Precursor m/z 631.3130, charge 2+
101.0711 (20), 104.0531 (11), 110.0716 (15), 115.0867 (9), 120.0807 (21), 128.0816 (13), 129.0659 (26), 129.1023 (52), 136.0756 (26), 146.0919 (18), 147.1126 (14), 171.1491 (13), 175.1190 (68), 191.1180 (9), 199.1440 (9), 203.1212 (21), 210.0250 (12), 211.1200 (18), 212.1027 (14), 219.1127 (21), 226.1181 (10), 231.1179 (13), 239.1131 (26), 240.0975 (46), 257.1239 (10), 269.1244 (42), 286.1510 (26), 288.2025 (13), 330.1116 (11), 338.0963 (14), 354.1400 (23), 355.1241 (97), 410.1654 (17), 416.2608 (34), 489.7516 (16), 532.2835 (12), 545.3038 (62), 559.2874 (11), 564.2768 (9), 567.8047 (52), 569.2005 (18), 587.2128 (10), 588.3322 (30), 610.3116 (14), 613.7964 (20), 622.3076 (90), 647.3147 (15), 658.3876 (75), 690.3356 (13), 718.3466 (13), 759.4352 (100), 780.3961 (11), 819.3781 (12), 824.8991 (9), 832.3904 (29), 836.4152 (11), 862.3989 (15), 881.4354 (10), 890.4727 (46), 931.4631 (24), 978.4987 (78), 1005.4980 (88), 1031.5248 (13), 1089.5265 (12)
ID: QQDMTLEQLR (99%)
PTMs: none | Chemical formula: C51H88N16O19S | Monoisotopic mass: 1260.6132 Da | Precursor mass error: -1.4 ppm | Matched intensity: 48% | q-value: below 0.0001 | From protein: Cytochrome b5 heme-binding domain-containing protein (DPMN_116366, A0A9D4KPA7) | Residues whose order the peaks leave open: none
Marked peaks: y6 759.4352 | b3-NH3 355.1241 | prec-H2O++ 622.3076 | y8 1005.4980 | y5 658.3876 | y1 175.1190 | y4 545.3038 | b2-NH3 240.0975 | y7 890.4727 | y3 416.2608 | b2-H2O 239.1131 | b3-H2O 354.1400 | a1 101.0711 | y2 288.2025 | imm. M 104.0531 | b5-NH3 587.2128 | b2 257.1239

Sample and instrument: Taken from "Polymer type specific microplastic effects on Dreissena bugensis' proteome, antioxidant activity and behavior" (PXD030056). The analysed material came from Dreissena rostriformis bugensis. Sample details: material: digestive gland. Protease used: trypsin. MS instrument: Q Exactive HF-X.